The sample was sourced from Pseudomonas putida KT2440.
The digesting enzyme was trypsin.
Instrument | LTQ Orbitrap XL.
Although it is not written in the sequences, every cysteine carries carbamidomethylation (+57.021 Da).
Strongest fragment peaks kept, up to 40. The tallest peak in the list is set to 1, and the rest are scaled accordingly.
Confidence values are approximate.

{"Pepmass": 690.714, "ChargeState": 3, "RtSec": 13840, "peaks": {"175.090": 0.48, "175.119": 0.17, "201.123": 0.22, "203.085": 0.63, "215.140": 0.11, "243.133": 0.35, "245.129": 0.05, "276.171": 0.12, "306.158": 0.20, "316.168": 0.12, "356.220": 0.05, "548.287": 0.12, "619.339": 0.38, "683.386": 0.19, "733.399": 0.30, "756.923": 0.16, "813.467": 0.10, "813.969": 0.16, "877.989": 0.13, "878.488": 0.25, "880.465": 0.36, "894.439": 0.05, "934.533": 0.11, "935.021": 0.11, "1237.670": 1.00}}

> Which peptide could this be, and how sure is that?
* MALELFKPFIFGKLEMR: 99%

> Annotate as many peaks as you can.
175.090 (a2), 175.119 (y1), 203.085 (b2), 215.140 (internal LE-CO), 243.133 (internal LE), 245.129 (internal PF), 276.171 (internal FK), 306.158 (y2), 316.168 (b3), 356.220 (internal LEL), 548.287 (y4), 619.339 (y10^2), 683.386 (y11^2), 733.399 (y6), 756.923 (y12^2), 813.467 (y13^2), 813.969 (y13^2 isotope), 877.989 (y14^2), 878.488 (y14^2 isotope), 880.465 (y7), 934.533 (y15^2), 1237.670 (y10)

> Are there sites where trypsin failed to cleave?
1 found, after K13.

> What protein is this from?
DNA-directed RNA polymerase subunit beta' (rpoC, Q88QP1), residues 372 to 388.